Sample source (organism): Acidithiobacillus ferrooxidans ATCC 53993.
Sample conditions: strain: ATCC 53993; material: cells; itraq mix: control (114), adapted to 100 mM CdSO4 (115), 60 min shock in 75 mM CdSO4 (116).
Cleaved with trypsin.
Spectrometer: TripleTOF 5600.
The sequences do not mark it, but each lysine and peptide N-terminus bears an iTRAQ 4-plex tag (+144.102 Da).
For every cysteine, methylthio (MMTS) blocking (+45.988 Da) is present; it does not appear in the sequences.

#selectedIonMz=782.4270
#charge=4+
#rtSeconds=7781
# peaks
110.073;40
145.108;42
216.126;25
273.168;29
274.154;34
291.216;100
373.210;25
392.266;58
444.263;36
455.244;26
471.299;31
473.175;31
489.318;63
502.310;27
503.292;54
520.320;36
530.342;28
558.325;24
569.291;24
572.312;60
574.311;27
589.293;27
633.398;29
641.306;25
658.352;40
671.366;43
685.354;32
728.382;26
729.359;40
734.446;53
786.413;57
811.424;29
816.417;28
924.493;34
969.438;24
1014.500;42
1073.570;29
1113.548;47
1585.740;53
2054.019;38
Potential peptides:
#1 QISPDTVEVHGYDPEGNAILITLQTK (confidence 90%)
Calculated monoisotopic mass: 3125.6488 Da | Precursor error: +9.6 ppm | Explained intensity: 42% | Cleavages seen: 9 of 25 | Protein: Lipoprotein (DN052_10875, A0A2W1KEX6) | Position in protein: 65-90 | Protein's organism: Acidithiobacillus ferrooxidans | Residues whose order the peaks leave open: I2-D5, V7-D13, P14-I21
Ions assigned: {"y1": 291.216, "y2": 392.266, "b6": 786.413, "y3-NH3": 503.292, "y5": 734.446, "b13": 1585.740, "intact tag": 145.108, "H immonium": 110.073, "y3": 520.320, "b5": 685.354, "int. HGYD": 473.175, "y4": 633.398, "b1": 273.168, "y3-H2O": 502.310}